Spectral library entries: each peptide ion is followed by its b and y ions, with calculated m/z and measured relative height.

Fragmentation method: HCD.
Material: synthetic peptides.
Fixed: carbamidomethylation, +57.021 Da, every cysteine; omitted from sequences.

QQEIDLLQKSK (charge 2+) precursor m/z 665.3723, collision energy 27
147.113 160 y1
234.145 440 y2
257.124 370 b2
362.240 320 y3
386.167 120 b3
472.792 140 y8^2+
490.298 390 y4
499.251 30 b4
537.314 130 y9^2+
592.320 180 b10^2+
601.343 130 y10^2+
603.382 410 y5
614.278 90 b5
716.466 609 y6
727.362 30 b6
831.493 999 y7
944.578 539 y8
1073.620 839 y9
1201.679 40 y10

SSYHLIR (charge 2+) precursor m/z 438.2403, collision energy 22
175.071 160 b2
175.119 180 y1
269.677 480 y4^2+
288.203 210 y2
338.135 20 b3
351.208 999 y5^2+
394.724 440 y6^2+
401.287 470 y3
475.194 170 b4
538.346 629 y4
588.278 130 b5
701.409 300 y5
788.441 30 y6

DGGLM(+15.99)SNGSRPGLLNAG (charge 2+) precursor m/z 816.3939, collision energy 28
147.076 80 y2
173.056 60 b2
230.077 749 b3
261.119 280 y3
343.161 539 b4
374.203 180 y4
490.197 370 b5
573.254 80 b12^2+
577.229 100 b6
629.796 150 b13^2+
641.362 999 y7
645.317 150 y13^2+
686.338 170 b14^2+
691.272 70 b7
701.859 50 y14^2+
730.370 50 y15^2+
743.359 280 b15^2+
778.878 430 b16^2+
797.463 250 y8
884.495 210 y9
941.516 659 y10
991.426 899 b10
1055.559 450 y11
1142.591 989 y12
1258.584 340 b13
1289.627 310 y13
1371.669 200 b14

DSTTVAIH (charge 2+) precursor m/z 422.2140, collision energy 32
156.077 999 y1
203.066 100 b2
269.161 190 y2
270.661 20 y5^2+
340.198 260 y3
439.266 220 y4
540.314 180 y5
641.362 60 y6

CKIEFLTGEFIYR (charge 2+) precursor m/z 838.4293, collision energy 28
175.119 290 y1
289.133 599 b2
338.182 80 y2
402.217 629 b3
531.260 280 b4
598.335 130 y4
678.328 170 b5
758.414 170 y12^2+
784.399 410 y6
791.412 220 b6
885.446 759 y7
892.460 80 b7
949.481 60 b8
998.531 569 y8
1078.524 60 b9
1145.599 719 y9
1274.642 999 y10
1338.676 50 b11
1387.726 859 y11

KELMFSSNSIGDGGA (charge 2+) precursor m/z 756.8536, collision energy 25
147.076 210 y2
204.098 500 y3
258.145 120 b2
319.125 190 y4
371.229 280 b3
376.146 999 y5
489.230 400 y6
502.269 529 b4
512.742 150 b9^2+
569.284 30 b10^2+
576.262 210 y7
597.795 40 b11^2+
649.338 709 b5
655.308 130 b12^2+
683.819 150 b13^2+
690.305 100 y8
712.330 130 b14^2+
736.370 270 b6
777.337 120 y9
823.402 130 b7
864.369 240 y10
937.445 200 b8
1011.438 200 y11
1024.477 440 b9
1137.561 829 b10
1142.478 60 y12
1194.582 210 b11
1309.609 210 b12
1366.631 20 b13

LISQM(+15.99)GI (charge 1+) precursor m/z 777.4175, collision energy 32
189.123 90 y2
227.175 320 b2
314.207 70 b3
336.159 999 y3
442.266 130 b4
464.217 110 y4
551.249 260 y5
589.301 120 b5
646.323 30 b6

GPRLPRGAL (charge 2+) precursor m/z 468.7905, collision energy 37
132.102 270 y1
155.081 135 b2
203.139 81 y2
261.163 54 b5^2+
311.183 243 b3
339.214 243 b6^2+
367.725 54 b7^2+
391.753 54 y7^2+
403.243 81 b8^2+
416.262 54 y4
424.267 216 b4
440.280 81 y8^2+
513.314 999 y5
521.319 54 b5
626.398 648 y6

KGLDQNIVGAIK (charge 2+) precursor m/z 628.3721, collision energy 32
147.113 799 y1
186.124 80 b2
260.197 440 y2
299.208 130 b3
328.672 40 b6^2+
331.234 130 y3
385.214 160 b7^2+
388.255 629 y4
414.235 300 b4
434.748 90 b8^2+
463.259 210 b9^2+
487.324 290 y5
498.777 40 b10^2+
535.814 20 y10^2+
542.293 70 b5
600.408 110 y6
656.336 200 b6
714.451 190 y7
769.420 410 b7
842.509 290 y8
868.489 290 b8
925.510 410 b9
957.536 310 y9
996.547 999 b10
1070.620 170 y10
1109.631 370 b11
1127.642 589 y11

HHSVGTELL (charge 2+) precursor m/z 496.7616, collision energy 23
132.102 170 y1
245.186 250 y2
275.125 60 b2
310.151 30 b6^2+
362.157 10 b3
374.229 20 y3
374.672 679 b7^2+
431.214 569 b8^2+
461.226 30 b4
518.247 30 b5
619.295 60 b6
748.337 999 b7
861.421 320 b8